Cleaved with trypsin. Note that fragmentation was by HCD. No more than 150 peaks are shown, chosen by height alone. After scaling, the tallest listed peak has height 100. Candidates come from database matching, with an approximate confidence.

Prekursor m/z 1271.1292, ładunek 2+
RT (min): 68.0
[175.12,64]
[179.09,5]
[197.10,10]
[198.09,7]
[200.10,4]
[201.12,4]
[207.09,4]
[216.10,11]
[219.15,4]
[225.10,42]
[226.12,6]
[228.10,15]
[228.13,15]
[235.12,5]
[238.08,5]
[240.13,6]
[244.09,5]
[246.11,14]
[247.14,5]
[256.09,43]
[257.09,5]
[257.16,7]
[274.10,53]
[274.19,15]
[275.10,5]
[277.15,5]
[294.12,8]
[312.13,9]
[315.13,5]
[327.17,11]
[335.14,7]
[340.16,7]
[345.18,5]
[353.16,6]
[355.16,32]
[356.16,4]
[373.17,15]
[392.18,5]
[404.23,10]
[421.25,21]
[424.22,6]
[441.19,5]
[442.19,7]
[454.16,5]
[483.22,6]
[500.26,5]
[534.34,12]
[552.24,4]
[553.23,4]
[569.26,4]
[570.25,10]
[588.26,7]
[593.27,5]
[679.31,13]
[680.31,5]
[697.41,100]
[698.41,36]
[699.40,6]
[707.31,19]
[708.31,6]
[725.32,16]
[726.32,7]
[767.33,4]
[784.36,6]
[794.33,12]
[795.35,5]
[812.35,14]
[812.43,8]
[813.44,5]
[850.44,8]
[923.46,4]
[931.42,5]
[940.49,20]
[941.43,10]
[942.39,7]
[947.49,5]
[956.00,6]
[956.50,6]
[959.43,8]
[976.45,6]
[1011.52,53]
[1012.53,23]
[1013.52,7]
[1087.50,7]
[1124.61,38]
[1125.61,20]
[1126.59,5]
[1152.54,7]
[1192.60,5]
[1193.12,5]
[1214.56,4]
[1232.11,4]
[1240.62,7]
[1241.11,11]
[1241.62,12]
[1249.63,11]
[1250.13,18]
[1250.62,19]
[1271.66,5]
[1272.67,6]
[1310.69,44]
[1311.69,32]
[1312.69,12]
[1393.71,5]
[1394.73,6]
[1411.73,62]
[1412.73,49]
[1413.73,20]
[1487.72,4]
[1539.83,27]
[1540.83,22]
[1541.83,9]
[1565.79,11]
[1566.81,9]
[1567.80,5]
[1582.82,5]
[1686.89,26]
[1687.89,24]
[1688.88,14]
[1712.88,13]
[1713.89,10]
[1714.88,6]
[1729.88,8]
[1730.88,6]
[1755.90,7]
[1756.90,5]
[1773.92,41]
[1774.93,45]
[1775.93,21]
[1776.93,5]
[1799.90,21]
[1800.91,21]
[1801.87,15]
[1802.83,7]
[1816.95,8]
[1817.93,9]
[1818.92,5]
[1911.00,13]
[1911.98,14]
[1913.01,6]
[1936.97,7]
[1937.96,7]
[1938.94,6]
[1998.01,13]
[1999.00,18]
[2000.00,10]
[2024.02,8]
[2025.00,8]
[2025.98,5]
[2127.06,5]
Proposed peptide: DGTVQSHSFK(+43.01)TWLAQDYLFVR
Chance of being right: 0.90
Theoretical neutral mass: 2540.2448 Da
Share of listed intensity explained: 64%
Bonds covered: 17 of 20
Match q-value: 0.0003
Observed mass: 2540.244 Da
Annotation: 175.12: y1+; 197.10: int. SH-CO; 198.09: int. QS-H2O; 200.10: int. AQ; 201.12: int. TV; 207.09: int. SH-H2O; 216.10: int. QS; 219.15: int. FV-CO; 225.10: int. SH; 228.13: int. VQ; 244.09: int. QD; 246.11: a3+; 247.14: int. FV; 256.09: b3-H2O+; 257.09: b3-H2O+ iso1; 257.16: y2-NH3+; 274.10: b3+; 274.19: y2+; 275.10: b3+ iso1; 277.15: int. YL; 294.12: int. SHS-H2O; 312.13: int. SHS; 315.13: int. AQD; 335.14: int. QSH-H2O; 345.18: a4+; 353.16: int. QSH; 355.16: b4-H2O+; 356.16: b4-H2O+ iso1; 373.17: b4+; 392.18: int. DYL; 404.23: y3-NH3+; 421.25: y3+; 424.22: int. YLF; 483.22: b5-H2O+; 534.34: y4+; 570.25: b6-H2O+; 588.26: b6+; 697.41: y5+; 698.41: y5+ iso1; 707.31: b7-H2O+; 708.31: b7-H2O+ iso1; 725.32: b7+; 726.32: b7+ iso1; 784.36: a8+; 794.33: b8-H2O+; 812.35: b8+; 812.43: y6+; 813.44: y6+ iso1; 923.46: y7-NH3+; 931.42: a9+; 940.49: y7+; 941.43: b9-H2O+; 942.39: b9-NH3+; 959.43: b9+; 1011.52: y8+; 1012.53: y8+ iso1; 1124.61: y9+; 1125.61: y9+ iso1; 1310.69: y10+; 1311.69: y10+ iso1; 1312.69: y10+ iso2; 1393.71: y11-H2O+; 1411.73: y11+; 1412.73: y11+ iso1; 1413.73: y11+ iso2; 1565.79: y12-NH3+; 1582.82: y12+; 1712.88: y13-NH3+; 1713.89: y13-NH3+ iso1; 1729.88: y13+; 1730.88: y13+ iso1; 1799.90: y14-NH3+; 1800.91: y14-NH3+ iso1; 1816.95: y14+; 1936.97: y15-NH3+; 2024.02: y16-NH3+